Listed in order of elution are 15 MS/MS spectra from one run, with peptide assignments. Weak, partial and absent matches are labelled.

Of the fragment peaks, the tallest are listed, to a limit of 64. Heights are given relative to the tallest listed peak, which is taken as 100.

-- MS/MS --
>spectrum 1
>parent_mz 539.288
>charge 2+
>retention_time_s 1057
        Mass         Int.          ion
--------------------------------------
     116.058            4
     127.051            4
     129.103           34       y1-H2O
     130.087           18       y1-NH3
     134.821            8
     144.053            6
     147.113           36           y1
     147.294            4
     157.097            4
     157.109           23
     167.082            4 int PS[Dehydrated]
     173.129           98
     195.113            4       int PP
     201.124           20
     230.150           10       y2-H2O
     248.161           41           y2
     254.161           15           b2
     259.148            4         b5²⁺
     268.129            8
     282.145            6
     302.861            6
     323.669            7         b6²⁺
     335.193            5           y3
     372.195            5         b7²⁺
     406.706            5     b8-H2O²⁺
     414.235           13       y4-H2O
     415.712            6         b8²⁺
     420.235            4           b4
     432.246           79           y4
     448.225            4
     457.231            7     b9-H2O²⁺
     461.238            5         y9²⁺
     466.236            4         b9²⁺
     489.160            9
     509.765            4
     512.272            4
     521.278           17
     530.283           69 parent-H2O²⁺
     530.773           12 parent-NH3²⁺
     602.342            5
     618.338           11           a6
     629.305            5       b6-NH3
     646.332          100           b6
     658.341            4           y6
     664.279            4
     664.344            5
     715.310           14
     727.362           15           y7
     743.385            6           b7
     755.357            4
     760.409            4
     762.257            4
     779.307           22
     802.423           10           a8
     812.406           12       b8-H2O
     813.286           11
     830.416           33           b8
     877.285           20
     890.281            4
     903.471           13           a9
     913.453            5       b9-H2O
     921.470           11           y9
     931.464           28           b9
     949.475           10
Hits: {"RPPS[Dehydrated]PEPSTK": "90%"}
Cleavages seen: 9 of 9
Taxon: Homo sapiens

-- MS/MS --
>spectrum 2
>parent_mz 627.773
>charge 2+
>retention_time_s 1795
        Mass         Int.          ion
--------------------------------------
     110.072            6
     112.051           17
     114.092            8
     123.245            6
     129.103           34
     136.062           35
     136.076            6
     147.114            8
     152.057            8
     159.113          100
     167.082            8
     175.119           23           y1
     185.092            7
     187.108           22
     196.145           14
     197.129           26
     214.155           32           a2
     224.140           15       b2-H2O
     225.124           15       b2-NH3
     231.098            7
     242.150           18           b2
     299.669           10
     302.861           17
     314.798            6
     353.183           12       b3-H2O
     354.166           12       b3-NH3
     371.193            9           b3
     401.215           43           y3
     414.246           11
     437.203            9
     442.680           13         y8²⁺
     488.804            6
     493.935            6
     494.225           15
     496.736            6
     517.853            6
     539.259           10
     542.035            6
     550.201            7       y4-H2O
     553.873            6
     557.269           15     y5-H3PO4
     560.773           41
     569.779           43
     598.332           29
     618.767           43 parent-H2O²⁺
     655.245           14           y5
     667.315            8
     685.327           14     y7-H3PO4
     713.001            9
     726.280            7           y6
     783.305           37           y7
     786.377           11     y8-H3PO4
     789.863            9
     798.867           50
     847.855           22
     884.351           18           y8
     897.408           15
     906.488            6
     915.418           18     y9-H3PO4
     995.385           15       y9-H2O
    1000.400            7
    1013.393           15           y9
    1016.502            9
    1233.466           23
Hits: {"QLETGASS[Phospho]PER": "90%", "QLETGAS[Phospho]SPER": "10%"}
Localization is not certain.
Cleavages seen: 7 of 10
Taxon: Homo sapiens

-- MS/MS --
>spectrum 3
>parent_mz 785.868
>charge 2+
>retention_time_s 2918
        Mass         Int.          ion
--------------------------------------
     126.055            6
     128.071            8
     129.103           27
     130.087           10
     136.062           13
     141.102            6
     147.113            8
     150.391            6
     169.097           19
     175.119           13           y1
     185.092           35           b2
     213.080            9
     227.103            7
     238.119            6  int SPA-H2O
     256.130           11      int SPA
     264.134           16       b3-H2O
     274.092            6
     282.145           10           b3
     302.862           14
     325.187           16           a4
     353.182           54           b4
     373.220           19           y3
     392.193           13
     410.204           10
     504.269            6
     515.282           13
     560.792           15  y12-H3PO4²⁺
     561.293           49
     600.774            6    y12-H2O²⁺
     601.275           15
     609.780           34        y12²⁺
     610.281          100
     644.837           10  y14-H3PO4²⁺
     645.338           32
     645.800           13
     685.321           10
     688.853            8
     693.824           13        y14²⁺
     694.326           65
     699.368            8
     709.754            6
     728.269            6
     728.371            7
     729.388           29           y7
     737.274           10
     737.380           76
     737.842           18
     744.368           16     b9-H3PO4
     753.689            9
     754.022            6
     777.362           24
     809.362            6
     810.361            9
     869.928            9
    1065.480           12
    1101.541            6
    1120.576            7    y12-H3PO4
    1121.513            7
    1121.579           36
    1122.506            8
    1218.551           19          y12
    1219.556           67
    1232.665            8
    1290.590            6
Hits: {"PSPAPGPGT[Phospho]PTGTPTR": "80%", "PSPAPGPGTPTGT[Phospho]PTR": "5%"}
Localization is not certain.
Taxon: Homo sapiens

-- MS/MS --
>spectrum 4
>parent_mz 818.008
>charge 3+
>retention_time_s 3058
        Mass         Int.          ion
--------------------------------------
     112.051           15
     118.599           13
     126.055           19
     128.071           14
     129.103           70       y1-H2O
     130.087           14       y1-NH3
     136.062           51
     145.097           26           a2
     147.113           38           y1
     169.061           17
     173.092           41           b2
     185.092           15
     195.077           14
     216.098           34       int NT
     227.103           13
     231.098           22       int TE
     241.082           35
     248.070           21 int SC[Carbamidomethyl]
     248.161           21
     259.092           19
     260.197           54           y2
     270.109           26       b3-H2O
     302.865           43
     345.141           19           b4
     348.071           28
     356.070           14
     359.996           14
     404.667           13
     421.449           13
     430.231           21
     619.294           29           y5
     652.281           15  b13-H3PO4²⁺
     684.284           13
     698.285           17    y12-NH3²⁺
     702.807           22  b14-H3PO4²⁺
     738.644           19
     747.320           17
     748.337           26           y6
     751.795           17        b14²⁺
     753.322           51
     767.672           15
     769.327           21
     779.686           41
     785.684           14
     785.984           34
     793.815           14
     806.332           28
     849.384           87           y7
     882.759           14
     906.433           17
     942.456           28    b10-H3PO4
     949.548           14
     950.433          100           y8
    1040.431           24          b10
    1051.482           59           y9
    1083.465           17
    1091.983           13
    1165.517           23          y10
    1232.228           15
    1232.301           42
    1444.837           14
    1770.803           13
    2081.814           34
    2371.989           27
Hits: {"ATDGIKGS[Phospho]TESC[Carbamidomethyl]NTTTEDEDLK": "80%", "ATDGIKGST[Phospho]ESC[Carbamidomethyl]NTTTEDEDLK": "15%"}
Localization is not certain.
Taxon: Homo sapiens

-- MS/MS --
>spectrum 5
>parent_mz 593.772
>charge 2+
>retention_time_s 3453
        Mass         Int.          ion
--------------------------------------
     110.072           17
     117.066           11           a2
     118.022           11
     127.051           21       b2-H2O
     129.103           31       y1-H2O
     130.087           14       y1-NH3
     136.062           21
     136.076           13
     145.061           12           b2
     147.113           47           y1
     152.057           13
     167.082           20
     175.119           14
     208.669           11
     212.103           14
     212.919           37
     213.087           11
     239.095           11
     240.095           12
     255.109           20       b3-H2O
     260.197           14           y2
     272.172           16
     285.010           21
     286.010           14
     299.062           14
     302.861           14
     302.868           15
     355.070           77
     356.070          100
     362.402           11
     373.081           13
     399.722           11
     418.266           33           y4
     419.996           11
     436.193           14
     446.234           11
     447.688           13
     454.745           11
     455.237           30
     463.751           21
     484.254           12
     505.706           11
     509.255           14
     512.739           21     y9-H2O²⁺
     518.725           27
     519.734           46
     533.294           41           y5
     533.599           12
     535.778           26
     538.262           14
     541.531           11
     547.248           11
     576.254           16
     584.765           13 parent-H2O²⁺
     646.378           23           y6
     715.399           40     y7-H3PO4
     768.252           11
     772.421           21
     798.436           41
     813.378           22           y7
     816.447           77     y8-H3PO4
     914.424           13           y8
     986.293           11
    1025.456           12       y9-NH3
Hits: {"GSQTS[Phospho]LDGTIK": "99%"}
Cleavages seen: 8 of 10
Taxon: Homo sapiens

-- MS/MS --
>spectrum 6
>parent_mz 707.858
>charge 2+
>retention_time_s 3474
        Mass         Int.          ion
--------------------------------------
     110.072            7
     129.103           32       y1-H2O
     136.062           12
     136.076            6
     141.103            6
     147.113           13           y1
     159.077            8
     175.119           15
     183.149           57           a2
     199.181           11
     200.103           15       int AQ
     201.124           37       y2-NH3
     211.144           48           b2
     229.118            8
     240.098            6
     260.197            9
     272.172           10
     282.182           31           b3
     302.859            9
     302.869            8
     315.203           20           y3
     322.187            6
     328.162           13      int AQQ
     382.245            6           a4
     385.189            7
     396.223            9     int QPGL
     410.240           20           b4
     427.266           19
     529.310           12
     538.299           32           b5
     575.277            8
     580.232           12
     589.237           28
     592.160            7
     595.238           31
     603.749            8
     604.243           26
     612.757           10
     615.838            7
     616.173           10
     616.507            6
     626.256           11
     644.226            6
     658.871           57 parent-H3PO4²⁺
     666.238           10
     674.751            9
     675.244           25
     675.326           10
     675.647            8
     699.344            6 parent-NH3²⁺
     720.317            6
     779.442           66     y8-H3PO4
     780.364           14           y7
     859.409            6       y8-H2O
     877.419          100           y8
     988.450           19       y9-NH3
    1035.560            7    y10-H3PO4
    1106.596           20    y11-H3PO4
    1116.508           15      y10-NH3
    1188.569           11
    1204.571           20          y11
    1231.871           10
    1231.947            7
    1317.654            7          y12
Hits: {"PLAQQPGLQS[Phospho]PAK": "99%"}
Cleavages seen: 8 of 12
Taxon: Homo sapiens

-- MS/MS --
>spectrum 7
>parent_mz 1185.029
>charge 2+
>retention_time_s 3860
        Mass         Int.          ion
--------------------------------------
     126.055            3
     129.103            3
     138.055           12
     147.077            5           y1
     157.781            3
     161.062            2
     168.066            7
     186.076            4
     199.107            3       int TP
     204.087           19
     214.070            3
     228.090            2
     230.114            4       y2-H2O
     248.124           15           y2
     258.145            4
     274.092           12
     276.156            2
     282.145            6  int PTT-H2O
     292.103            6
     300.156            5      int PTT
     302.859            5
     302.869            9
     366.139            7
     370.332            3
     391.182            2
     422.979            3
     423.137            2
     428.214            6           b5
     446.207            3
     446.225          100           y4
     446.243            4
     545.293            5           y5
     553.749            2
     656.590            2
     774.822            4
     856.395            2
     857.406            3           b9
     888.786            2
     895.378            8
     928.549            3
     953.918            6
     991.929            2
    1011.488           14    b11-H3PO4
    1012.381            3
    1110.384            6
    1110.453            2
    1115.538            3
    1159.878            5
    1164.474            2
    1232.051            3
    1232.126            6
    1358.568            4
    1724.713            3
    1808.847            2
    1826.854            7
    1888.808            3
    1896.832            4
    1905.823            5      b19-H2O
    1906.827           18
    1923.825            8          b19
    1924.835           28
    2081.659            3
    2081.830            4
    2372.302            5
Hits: {"SATPATDGRAT[Phospho]PATEESTVPTTQ": "60%", "SATPATDGRATPATEES[Phospho]TVPTTQ": "15%", "SATPATDGRATPAT[Phospho]EESTVPTTQ": "5%"}
Localization is not certain.
Taxon: Homo sapiens

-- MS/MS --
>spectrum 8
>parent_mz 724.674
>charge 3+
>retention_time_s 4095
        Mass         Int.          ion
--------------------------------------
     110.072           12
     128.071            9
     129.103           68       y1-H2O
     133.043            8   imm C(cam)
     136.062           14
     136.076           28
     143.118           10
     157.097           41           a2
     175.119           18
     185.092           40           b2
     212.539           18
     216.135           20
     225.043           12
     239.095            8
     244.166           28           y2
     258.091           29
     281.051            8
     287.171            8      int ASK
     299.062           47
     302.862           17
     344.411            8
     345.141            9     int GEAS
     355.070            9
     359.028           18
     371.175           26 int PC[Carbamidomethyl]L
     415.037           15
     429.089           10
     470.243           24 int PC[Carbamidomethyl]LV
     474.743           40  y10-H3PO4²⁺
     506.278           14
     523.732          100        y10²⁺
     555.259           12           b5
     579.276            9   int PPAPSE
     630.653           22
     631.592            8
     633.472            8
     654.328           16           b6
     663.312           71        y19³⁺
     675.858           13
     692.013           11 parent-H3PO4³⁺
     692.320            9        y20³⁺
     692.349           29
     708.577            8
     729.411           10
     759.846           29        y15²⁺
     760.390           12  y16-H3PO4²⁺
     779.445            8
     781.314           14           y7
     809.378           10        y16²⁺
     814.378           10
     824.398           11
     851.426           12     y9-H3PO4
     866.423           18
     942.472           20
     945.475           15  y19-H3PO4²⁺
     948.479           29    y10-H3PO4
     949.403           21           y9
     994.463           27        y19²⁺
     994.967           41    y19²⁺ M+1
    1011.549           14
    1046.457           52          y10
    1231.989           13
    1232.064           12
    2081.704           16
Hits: {"PSPC[Carbamidomethyl]LVGEASKPPAPSEGS[Phospho]PK": "65%", "PSPC[Carbamidomethyl]LVGEASKPPAPS[Phospho]EGSPK": "25%"}
Localization is not certain.
Taxon: Homo sapiens

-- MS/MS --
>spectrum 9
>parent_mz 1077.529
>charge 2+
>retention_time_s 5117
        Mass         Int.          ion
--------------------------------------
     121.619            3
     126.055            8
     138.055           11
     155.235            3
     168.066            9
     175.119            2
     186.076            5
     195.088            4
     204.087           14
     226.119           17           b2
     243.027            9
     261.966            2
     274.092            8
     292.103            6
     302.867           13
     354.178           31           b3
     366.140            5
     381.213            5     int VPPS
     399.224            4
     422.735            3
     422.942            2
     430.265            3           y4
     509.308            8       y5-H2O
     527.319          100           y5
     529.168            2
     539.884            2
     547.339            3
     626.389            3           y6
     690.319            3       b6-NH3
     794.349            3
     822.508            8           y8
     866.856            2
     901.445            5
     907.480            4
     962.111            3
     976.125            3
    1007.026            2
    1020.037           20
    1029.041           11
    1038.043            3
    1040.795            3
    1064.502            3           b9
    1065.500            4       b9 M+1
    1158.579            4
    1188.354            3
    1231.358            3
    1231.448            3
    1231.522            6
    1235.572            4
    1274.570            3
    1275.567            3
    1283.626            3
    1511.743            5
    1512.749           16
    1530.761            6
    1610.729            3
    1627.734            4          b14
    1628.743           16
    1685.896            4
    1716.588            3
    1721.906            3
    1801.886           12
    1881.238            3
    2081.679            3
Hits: {"PQQPQQEEVTS[Phospho]PVVPPSVK": "75%", "PQQPQQEEVT[Phospho]SPVVPPSVK": "10%"}
Localization is not certain.
Taxon: Homo sapiens

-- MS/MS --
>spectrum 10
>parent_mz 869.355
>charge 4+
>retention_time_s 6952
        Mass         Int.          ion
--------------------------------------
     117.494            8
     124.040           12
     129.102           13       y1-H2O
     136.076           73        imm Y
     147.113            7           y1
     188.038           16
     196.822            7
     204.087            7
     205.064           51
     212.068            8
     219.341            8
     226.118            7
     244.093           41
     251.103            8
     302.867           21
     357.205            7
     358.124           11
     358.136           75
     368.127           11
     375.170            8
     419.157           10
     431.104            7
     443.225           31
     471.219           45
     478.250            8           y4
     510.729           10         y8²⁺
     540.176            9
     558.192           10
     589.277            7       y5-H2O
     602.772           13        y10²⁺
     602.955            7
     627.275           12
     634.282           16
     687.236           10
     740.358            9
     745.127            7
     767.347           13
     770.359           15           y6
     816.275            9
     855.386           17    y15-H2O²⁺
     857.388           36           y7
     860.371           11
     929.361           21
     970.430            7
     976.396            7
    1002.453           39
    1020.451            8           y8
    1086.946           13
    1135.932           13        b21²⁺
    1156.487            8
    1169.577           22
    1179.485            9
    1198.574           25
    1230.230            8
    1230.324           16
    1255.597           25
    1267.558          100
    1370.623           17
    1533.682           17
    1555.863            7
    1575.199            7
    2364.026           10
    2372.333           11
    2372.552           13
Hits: {"LLDDIS[Phospho]N[Deamidated]GYDDSEDGGHTLGDPSYSYETTEK": "55%"}

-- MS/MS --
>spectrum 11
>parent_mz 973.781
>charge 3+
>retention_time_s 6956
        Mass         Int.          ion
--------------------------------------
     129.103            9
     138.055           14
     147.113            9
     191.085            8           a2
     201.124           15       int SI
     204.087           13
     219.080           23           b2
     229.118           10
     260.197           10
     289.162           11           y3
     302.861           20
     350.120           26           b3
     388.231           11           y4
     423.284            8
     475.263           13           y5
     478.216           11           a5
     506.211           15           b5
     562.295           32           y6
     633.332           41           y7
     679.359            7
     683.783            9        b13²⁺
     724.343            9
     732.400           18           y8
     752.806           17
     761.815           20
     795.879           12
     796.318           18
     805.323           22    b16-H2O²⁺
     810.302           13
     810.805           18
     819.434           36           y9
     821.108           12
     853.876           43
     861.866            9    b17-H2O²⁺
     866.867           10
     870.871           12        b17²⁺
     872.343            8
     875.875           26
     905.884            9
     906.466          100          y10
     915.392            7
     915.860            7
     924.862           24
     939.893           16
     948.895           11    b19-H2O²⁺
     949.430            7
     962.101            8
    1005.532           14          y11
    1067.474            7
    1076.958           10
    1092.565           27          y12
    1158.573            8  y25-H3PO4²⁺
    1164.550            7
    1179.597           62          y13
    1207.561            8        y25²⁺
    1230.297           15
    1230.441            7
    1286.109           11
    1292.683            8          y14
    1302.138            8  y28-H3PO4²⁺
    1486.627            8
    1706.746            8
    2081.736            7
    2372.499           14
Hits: {"M[Oxidation]AMGVSALTHS[Phospho]PSSSSISSVSSVASSVGGR": "70%", "M[Oxidation]AMGVSALT[Phospho]HSPSSSSISSVSSVASSVGGR": "10%", "M[Oxidation]AMGVSALTHSPS[Phospho]SSSISSVSSVASSVGGR": "10%", "M[Oxidation]AMGVS[Phospho]ALTHSPSSSSISSVSSVASSVGGR": "5%"}
Localization is not certain.
Taxon: Homo sapiens

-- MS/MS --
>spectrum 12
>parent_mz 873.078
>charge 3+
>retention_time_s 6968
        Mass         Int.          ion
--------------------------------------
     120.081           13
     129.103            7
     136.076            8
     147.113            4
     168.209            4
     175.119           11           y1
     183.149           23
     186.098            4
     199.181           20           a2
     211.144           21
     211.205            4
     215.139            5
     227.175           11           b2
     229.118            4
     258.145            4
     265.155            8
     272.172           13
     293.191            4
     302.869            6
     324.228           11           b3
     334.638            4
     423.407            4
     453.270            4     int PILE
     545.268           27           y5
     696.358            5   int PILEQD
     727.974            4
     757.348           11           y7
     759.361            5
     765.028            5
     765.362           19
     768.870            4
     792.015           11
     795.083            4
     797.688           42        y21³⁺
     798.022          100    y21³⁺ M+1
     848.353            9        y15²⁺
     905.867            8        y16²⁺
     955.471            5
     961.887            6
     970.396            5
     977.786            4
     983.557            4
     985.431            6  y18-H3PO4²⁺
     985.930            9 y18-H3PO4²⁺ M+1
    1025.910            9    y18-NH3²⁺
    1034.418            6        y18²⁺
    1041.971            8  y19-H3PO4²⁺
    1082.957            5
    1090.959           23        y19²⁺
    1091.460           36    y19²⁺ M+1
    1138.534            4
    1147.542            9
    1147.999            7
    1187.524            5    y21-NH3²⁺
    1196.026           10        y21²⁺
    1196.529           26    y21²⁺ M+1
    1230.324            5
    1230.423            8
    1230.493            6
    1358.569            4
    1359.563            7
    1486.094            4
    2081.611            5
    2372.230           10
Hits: {"LLPILEQDGIENSRDS[Phospho]PDGPTDR": "75%", "LLPILEQDGIENS[Phospho]RDSPDGPTDR": "10%"}
Localization is not certain.
Taxon: Homo sapiens

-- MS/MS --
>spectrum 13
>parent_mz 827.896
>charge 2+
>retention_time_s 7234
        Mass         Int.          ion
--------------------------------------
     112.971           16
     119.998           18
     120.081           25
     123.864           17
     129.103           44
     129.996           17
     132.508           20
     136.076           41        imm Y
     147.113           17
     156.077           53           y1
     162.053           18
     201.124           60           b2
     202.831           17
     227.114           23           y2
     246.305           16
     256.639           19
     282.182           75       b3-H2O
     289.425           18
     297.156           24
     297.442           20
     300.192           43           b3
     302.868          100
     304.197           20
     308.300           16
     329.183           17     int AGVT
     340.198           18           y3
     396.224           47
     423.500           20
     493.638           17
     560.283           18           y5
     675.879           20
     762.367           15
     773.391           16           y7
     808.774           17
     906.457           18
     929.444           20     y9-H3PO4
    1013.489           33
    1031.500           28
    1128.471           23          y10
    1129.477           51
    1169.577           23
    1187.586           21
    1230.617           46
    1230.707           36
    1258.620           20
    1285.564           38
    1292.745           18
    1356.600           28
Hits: {"ISVAGVTS[Phospho]SNVGYLAH": "45%", "ISVAGVTSS[Phospho]NVGYLAH": "35%", "ISVAGVT[Phospho]SSNVGYLAH": "15%"}
Localization is not certain.
Taxon: Homo sapiens

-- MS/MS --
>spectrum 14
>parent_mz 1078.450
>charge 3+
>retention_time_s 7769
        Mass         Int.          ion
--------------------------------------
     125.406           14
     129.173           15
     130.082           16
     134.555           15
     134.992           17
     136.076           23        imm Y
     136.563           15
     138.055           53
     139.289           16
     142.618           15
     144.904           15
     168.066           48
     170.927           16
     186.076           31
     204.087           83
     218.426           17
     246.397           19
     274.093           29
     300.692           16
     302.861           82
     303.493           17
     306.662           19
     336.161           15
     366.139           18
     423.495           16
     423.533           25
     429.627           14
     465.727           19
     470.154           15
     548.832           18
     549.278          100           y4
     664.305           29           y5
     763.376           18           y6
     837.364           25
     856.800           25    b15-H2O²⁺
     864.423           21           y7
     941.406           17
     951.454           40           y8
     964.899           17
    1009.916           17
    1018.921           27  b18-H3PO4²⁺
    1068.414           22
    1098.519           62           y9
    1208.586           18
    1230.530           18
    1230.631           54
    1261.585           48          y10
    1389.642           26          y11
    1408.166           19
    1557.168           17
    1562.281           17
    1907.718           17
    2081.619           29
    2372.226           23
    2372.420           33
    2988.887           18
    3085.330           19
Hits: {"S[Phospho]AVHYDEESGSEEETLQYFSTVDPNYR via the M+1 peak": "75%", "SAVHYDEES[Phospho]GSEEETLQYFSTVDPNYR via the M+1 peak": "5%", "SAVHYDEESGS[Phospho]EEETLQYFSTVDPNYR via the M+1 peak": "5%"}
Localization is not certain.
Taxon: Homo sapiens

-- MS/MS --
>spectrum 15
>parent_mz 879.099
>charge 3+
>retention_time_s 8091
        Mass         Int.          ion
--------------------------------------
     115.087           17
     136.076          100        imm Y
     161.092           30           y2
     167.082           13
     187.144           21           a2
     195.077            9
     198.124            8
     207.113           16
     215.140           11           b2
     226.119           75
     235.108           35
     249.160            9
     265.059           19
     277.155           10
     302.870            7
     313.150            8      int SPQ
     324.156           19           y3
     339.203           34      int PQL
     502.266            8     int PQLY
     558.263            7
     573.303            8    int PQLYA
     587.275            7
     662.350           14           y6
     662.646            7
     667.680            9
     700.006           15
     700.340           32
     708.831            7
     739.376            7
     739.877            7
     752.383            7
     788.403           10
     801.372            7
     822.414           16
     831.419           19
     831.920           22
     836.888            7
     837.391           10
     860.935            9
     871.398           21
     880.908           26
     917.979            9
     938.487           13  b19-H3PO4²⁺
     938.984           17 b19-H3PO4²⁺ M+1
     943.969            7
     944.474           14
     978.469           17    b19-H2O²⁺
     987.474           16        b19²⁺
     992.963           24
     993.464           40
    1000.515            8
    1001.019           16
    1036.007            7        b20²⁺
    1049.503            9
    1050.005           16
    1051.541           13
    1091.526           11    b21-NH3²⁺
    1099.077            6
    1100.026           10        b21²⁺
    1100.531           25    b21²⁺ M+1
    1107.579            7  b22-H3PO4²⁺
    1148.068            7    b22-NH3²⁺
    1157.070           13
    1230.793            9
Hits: {"TLPS[Phospho]PPPEEAHLPLAGQASPQLYAA": "70%", "TLPSPPPEEAHLPLAGQAS[Phospho]PQLYAA": "15%"}
Localization is not certain.
Taxon: Homo sapiens

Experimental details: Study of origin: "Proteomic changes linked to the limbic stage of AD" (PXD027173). The sample was sourced from Homo sapiens. Sample details: material: brain tissue, entorhinal cortex; clinical group: Alzheimer's disease (Braak stage III-IV); extract: Fe(III)-IMAC phosphopeptide enrichment. The proteins had been digested by trypsin. Mass spectrometer: Q Exactive HF. Fragmentation method: HCD.